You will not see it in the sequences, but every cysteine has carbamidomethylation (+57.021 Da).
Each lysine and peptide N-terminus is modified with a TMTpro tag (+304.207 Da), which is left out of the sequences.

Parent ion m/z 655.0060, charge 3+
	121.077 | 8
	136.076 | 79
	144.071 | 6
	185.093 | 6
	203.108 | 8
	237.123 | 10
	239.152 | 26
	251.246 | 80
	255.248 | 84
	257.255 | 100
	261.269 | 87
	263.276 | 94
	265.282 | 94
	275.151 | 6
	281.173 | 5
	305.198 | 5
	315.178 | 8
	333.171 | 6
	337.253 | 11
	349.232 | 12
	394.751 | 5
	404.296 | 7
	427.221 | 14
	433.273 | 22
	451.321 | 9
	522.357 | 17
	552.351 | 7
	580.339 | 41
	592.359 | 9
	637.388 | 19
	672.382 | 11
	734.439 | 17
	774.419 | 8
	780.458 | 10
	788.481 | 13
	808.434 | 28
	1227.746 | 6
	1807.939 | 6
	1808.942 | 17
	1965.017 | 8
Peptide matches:
1) QFPMYEEPDAK, very strong
Molecular formula: C77[13C]14H137N15[15N]4O26S | Error: -4.7 ppm | Intensity explained: 24% | Bonds covered: 7 of 10 | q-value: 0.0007 | Measured neutral mass: 1961.996 Da | Order not shown by the fragments: P3-M4, Y5-E7
Peaks accounted for: 451.321 -> y1; 522.357 -> y2; 637.388 -> y3; 734.439 -> y4; 433.273 -> b1; 580.339 -> b2; 808.434 -> b4; 552.351 -> a2; 136.076 -> immonium Y

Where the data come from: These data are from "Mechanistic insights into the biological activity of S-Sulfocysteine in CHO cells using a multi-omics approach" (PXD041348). The analysed material came from Cricetulus griseus. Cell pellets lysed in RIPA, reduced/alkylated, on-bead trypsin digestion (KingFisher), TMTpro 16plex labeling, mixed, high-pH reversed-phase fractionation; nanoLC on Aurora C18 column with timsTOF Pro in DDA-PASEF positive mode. The sample: run type: fraction series; strain: CHO-K1 GS; material: cells; extract: tryptic peptides, high pH reversed-phase fraction; fraction: fraction 2. The peptides result from digestion with trypsin. The mass spectrometer used for acquisition was timsTOF Pro.